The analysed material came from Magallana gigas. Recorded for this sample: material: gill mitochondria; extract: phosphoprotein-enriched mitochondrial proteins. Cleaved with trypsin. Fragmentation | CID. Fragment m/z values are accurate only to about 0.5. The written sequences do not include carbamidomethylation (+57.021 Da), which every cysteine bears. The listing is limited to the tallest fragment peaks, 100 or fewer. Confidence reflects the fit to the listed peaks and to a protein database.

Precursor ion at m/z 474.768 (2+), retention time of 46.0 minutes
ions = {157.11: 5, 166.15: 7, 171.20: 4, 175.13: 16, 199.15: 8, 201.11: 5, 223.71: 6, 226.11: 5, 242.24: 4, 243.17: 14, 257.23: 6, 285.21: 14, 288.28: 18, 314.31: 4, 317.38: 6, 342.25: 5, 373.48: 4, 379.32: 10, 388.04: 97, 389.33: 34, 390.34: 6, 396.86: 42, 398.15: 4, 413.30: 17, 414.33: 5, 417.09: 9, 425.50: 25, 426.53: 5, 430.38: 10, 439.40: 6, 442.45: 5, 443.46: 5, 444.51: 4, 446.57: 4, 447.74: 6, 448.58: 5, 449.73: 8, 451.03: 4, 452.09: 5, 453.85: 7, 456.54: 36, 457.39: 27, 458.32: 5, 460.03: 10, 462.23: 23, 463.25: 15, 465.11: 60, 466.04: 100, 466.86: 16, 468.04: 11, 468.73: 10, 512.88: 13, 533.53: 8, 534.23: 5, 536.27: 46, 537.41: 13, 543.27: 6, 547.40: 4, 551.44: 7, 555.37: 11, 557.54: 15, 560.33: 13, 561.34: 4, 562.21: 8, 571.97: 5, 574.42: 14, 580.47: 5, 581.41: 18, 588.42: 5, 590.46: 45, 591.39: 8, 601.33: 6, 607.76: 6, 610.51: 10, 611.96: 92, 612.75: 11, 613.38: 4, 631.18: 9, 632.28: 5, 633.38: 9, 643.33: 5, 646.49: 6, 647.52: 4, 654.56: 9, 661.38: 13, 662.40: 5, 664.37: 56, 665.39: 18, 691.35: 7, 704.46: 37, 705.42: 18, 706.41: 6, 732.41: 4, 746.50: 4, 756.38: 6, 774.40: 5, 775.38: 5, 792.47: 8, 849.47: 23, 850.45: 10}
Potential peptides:
1. VGQQFTIR [0.99]
Calculated mass: 947.5189 Da; Share of listed intensity explained: 37%; Backbone bonds with an ion: 7 of 7; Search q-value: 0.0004; Order taken from the database: none
Interpreted peaks:
y1: 175.13
a3: 257.23
b3: 285.21
y2: 288.28
y3: 389.33
y3 iso1: 390.34
y6^2: 396.86
b4: 413.30
b4 iso1: 414.33
y7^2: 425.50
precursor-18^2: 466.04
y4: 536.27
y4 iso1: 537.41
b5-17: 543.27
b5: 560.33
b5 iso1: 561.34
a6: 633.38
b6-18: 643.33
y5-18: 646.49
b6: 661.38
b6 iso1: 662.40
y5: 664.37
y5 iso1: 665.39
a7: 746.50
b7-18: 756.38
b7: 774.40
y6: 792.47
y7: 849.47
y7 iso1: 850.45